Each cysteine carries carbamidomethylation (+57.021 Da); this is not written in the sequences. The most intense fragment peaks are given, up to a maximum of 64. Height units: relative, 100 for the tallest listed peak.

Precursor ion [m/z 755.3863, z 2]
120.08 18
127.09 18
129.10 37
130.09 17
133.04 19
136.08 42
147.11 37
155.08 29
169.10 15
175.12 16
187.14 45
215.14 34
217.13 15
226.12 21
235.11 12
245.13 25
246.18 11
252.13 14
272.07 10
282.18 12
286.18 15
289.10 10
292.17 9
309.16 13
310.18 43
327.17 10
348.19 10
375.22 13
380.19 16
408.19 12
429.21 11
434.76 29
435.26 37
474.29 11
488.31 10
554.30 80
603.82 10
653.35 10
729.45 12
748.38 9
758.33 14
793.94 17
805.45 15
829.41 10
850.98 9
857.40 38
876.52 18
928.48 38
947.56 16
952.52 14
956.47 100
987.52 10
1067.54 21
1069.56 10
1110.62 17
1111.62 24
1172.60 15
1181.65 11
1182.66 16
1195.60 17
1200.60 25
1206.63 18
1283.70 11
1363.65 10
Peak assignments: 147.11 (y1 +K), 310.18 (y2 +Y), 554.30 (y4 +PF), 758.33 (b5), 857.40 (b6 +V), 429.21 (b6²⁺), 956.47 (b7 +V), 1200.60 (b9 +PF), 1363.65 (b10 +Y), 129.10 (y1-H2O), 130.09 (y1-NH3), 292.17 (y2-H2O), 829.41 (a6), 928.48 (a7), 1172.60 (a9), 408.19 (int PFY), 120.08 (imm. F), 136.08 (imm. Y)
Top hit: RDWWNVVPFYK
Probability: 0.99
PTMs: none | Formula: C75H100N18O16 | Calculated mass: 1508.7565 Da | Precursor mass error: +1.0 ppm | Explained intensity: 42% | Observed mass: 1508.758 Da | Order not fixed by the main ion series: R1-N5, P8-F9
Further peaks fit a co-eluting peptide: GPATAYAFGLAIVEK/2 at m/z 754.41, with 155.08 (b2), 226.12 (b3), 327.17 (b4), 375.22 (y3), 488.31 (y4), 729.45 (y7), 876.52 (y8), 947.56 (y9), 1110.62 (y10), 1181.65 (y11)

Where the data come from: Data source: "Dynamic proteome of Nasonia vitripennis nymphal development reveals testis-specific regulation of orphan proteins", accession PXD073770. Organism: Nasonia vitripennis. Enzymatic digestion was performed using trypsin. Tandem mass spectra were obtained on Q Exactive HF.